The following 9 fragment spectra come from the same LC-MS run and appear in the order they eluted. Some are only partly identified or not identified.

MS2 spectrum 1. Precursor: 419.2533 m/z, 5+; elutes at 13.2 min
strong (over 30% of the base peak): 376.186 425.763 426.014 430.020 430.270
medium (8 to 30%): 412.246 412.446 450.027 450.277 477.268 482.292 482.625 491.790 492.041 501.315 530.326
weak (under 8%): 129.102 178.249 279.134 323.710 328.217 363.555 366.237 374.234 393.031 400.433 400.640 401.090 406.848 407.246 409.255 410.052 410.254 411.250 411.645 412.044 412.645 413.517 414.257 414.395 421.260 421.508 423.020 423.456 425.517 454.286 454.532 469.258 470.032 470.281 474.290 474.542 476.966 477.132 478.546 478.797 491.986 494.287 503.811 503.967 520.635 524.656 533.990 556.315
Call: KSPAAKKAAKAKKVATHPPY - 30%
Assignments: 376.186 y3 | 279.134 y2 | 503.967 y14³⁺ | 556.315 y10²⁺

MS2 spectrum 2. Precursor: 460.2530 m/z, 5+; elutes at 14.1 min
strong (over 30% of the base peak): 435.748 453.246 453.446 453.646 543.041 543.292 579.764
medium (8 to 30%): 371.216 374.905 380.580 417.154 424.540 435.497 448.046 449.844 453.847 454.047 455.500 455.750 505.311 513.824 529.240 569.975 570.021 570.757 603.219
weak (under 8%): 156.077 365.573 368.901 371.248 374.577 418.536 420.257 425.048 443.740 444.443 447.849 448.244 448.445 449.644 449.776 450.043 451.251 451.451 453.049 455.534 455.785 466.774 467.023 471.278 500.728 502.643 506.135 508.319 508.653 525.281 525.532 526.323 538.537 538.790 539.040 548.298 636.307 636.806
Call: KAKVRSVEKITGPKATGETC(cam)H - 90%
Assignments: 579.764 y11²⁺ | 513.824 b9²⁺ | 529.240 y10²⁺ | 505.311 b9-NH3²⁺ | 417.154 y3 | 424.540 y12³⁺ | 570.757 y11-H2O²⁺ | 380.580 b10³⁺ | 603.219 y5 | 508.653 b14³⁺ 13C | 508.319 b14³⁺ | 636.806 y12²⁺ 13C | 636.307 y12²⁺ | 500.728 y9²⁺ | 449.776 b8²⁺ | 156.077 y1

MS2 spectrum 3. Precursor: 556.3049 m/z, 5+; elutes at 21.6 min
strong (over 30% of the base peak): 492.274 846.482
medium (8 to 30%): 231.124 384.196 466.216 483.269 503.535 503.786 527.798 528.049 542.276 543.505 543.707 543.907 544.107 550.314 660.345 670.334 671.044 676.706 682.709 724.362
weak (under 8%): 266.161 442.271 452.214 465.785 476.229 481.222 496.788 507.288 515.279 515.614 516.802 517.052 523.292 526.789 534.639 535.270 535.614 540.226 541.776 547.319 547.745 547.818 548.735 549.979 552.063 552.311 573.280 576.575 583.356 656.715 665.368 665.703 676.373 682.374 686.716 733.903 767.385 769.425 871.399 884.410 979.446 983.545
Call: AARQRAGFPPPRRPGQGPLPPPPGRM(ox) - 55%
Assignments: 543.907 p-CH4SO⁵⁺ 13C2 | 543.505 p-CH4SO⁵⁺ | 543.707 p-CH4SO⁵⁺ 13C | 544.107 p-CH4SO⁵⁺ 13C3 | 671.044 b19³⁺ | 670.334 y6 | 384.196 y7²⁺ | 573.280 y5 | 476.229 y4 | 767.385 y7 | 526.789 b10²⁺

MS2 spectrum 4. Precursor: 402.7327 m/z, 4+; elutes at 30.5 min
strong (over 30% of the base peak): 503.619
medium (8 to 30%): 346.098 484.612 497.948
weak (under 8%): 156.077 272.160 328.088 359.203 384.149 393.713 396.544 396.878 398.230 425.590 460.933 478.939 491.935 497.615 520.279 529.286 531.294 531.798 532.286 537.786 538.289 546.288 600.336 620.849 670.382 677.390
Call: VGALRQRFPNTVIH - 90%
Assignments: 503.619 y13³⁺ | 484.612 y12³⁺ | 670.382 b12²⁺ | 620.849 b11²⁺ | 156.077 y1 | 460.933 y11³⁺ | 529.286 internal QRFP | 398.230 p-H2O⁴⁺

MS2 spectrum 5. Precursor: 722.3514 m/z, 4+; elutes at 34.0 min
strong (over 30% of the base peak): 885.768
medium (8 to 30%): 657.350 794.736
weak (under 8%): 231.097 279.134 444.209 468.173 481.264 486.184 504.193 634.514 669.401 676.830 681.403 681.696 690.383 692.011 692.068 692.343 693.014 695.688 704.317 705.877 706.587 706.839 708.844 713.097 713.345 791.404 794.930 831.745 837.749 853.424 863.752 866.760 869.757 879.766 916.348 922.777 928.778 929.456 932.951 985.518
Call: TEGSEPAEDGPIDKPKTVQDVRQEPY isolated at M+1 - 90%
Assignments: 885.768 y24³⁺ | 794.736 y21³⁺ | 657.350 y17³⁺ | 866.760 y23³⁺ | 837.749 y22³⁺ | 231.097 b2 | 486.184 b5-H2O | 869.757 b24³⁺ | 504.193 b5 | 985.518 y17²⁺ | 916.348 b9 | 791.404 y6 | 279.134 y2 | 444.209 internal TVQD | 695.688 y18³⁺ | 928.778 y25³⁺

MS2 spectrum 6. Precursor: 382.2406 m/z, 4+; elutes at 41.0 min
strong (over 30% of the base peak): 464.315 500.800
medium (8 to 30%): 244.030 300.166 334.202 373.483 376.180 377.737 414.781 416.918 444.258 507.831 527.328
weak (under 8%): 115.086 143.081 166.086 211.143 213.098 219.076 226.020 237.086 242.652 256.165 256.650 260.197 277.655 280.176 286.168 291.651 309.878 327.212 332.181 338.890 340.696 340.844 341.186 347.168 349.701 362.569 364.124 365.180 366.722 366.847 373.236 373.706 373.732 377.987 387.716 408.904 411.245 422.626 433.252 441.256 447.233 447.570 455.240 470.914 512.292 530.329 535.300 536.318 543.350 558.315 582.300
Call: RIGNASVIKIVDIK - 90%
Assignments: 464.315 y8²⁺ | 414.781 y7²⁺ | 507.831 y9²⁺ | 300.166 b6²⁺ | 377.737 p-H2O⁴⁺ | 441.256 b4 | 260.197 y2 | 512.292 b5 | 338.890 y9³⁺ | 340.696 b7-H2O²⁺ | 256.650 b5²⁺ | 309.878 y8³⁺ | 543.350 y10²⁺ | 377.987 p-NH3⁴⁺ | 341.186 b7-NH3²⁺ | 291.651 b6-NH3²⁺ | 362.569 y10³⁺ | 349.701 b7²⁺ | 582.300 b6-NH3 | 327.212 b3

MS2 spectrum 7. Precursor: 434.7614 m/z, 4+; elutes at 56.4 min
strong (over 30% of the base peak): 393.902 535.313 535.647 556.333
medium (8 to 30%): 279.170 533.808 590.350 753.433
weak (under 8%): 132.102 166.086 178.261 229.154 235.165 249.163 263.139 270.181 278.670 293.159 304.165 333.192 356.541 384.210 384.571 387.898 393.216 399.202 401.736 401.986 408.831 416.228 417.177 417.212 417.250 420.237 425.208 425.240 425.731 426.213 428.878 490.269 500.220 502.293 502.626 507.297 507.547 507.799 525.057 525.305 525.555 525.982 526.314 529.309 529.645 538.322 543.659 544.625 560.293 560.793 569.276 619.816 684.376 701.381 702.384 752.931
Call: LKRRGVPDSGIPDLVL isolated at M+1 - 90%
Assignments: 535.647 b15³⁺ 13C | 535.313 b15³⁺ | 393.902 b11³⁺ | 556.333 y5 | 533.808 b10²⁺ | 590.350 b11²⁺ | 753.433 b14²⁺ 13C | 752.931 b14²⁺ | 502.626 b14³⁺ 13C | 502.293 b14³⁺ | 425.240 internal PDLV | 132.102 y1 | 538.322 y5-H2O

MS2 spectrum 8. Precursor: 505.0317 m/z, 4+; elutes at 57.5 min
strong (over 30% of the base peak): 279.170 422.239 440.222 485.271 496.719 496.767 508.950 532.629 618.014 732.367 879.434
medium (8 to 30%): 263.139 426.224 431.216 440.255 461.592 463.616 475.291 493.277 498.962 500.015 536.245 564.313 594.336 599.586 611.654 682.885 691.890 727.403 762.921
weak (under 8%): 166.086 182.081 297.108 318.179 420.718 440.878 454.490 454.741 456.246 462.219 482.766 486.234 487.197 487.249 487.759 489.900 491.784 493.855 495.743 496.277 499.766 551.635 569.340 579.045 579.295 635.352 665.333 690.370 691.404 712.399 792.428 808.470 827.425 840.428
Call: KALATEKAVAAADAAAAAGKAF - 90%
Assignments: 532.629 b18³⁺ | 618.014 b21³⁺ | 422.239 y4 | 508.950 b17³⁺ | 485.271 b16³⁺ | 493.277 y5 | 727.403 b16²⁺ | 594.336 b20³⁺ | 564.313 y6 | 691.890 b15²⁺ | 461.592 b15³⁺ | 762.921 b17²⁺ | 682.885 b15-H2O²⁺ | 166.086 y1 | 318.179 y7²⁺ | 635.352 y7 | 551.635 b19³⁺

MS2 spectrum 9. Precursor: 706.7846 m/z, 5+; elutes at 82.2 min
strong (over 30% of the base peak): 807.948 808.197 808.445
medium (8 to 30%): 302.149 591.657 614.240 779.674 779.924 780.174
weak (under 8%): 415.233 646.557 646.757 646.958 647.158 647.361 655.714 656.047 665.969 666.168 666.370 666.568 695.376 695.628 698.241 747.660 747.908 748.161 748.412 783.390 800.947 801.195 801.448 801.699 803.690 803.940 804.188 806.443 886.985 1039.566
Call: AADVKIVDDSHISVDGKQIKIVSSRDPLQLPW - 60%
Assignments: 302.149 y2 | 415.233 y3 | 783.390 b15²⁺ | 656.047 y17³⁺ 13C | 655.714 y17³⁺

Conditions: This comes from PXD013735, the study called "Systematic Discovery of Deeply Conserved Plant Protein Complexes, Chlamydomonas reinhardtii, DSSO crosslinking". Organism of origin: Chlamydomonas reinhardtii. Protease used: chymotrypsin. These are CID spectra acquired on Orbitrap Fusion Lumos.